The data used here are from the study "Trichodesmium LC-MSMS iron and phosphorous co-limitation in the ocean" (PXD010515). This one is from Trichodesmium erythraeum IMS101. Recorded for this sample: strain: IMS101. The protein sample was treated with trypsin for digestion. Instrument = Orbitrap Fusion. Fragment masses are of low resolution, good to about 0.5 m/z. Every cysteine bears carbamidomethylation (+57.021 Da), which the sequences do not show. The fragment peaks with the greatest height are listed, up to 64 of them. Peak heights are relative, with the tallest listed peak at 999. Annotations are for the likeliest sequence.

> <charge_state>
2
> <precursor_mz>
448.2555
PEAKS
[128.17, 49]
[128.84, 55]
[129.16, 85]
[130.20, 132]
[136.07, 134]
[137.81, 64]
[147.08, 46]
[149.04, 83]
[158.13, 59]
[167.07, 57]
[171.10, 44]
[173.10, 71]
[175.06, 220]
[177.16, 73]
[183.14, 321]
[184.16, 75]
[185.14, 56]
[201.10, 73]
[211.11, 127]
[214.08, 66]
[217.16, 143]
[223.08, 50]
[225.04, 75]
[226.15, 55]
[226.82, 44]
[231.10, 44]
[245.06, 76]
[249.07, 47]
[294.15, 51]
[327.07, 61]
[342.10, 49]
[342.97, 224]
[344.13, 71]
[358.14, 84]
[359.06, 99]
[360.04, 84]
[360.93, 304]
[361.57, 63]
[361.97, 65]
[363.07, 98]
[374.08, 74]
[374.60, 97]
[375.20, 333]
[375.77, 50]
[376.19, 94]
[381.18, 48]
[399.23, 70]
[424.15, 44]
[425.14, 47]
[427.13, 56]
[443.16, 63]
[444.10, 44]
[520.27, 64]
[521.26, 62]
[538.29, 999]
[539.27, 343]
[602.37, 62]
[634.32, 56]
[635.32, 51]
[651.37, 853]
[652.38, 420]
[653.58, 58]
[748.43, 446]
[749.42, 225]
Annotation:
y1	175.06
y3	375.20
y4	538.29
y5	651.37
y6	748.43
y6++	374.60
b2	245.06
b3	358.14
y1-NH3	158.13
y4-H2O	520.27
y5-NH3	634.32
a2	217.16
imm(Y)	136.07
y4 isotope	539.27
y5 isotope	652.38
y6 isotope	749.42
Suggested sequence: FPLYSLR
Reliability: secure, 99%
Formula: C44H66N10O10 | Calculated monoisotopic mass: 894.4963 Da | Precursor mass error: +0.1 ppm | Cleavages seen: 5 of 6 | Protein: Uncharacterized protein (Tery_3158, Q10ZN8) | Residues: 115-121 | Taxon: Trichodesmium erythraeum